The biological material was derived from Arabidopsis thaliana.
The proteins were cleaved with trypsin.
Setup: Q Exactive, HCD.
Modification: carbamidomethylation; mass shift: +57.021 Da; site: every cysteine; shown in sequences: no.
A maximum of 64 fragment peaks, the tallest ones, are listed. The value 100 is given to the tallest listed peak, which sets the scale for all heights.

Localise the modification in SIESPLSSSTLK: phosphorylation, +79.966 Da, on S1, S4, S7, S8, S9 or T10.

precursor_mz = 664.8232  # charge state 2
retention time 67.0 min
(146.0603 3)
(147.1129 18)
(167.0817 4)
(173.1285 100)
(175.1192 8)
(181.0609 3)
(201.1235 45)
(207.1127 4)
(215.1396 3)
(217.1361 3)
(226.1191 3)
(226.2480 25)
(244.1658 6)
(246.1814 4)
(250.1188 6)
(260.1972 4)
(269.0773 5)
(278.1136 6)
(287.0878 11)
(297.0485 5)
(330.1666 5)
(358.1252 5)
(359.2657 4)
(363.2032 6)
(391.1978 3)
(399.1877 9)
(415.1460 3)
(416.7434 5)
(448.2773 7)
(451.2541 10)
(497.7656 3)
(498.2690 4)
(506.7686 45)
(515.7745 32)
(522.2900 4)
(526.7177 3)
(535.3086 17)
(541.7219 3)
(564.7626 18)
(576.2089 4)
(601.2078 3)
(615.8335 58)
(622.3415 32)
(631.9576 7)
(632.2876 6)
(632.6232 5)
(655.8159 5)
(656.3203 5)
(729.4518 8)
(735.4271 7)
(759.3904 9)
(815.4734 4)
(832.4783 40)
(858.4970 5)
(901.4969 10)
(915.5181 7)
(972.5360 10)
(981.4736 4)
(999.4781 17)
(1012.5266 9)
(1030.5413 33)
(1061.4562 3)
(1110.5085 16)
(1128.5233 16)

With the modification on S4 there is a fit to b2 at 201.1235, y10²⁺ at 564.7626 and y9 at 999.4781; with it on S1 there is not. Take y6 at 622.3415, y7 at 735.4271 and y8 at 832.4783: this evidence fits S4 and not S7. Ion(s) y5 at 535.3086, y6 at 622.3415 and y8 at 832.4783: match for S4, no match for S8. site: S4 | peptide: SIES(ph)PLSSSTLK.

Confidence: secure, 99%
Ion assignments: 147.1129 [y1], 173.1285 [a2], 201.1235 [b2], 215.1396 [internal-TL], 260.1972 [y2], 297.0485 [internal-ES(ph)], 330.1666 [b3], 399.1877 [b4-H3PO4], 416.7434 [y8²⁺], 448.2773 [y4], 451.2541 [y9-H3PO4²⁺], 515.7745 [y10-H3PO4²⁺], 535.3086 [y5], 564.7626 [y10²⁺], 576.2089 [b5-H2O], 615.8335 [prec-H3PO4²⁺], 622.3415 [y6], 655.8159 [prec-H2O²⁺], 656.3203 [prec-H2O²⁺ M+1], 735.4271 [y7], 832.4783 [y8], 901.4969 [y9-H3PO4], 981.4736 [y9-H2O], 999.4781 [y9], 1030.5413 [y10-H3PO4], 1110.5085 [y10-H2O], 1128.5233 [y10]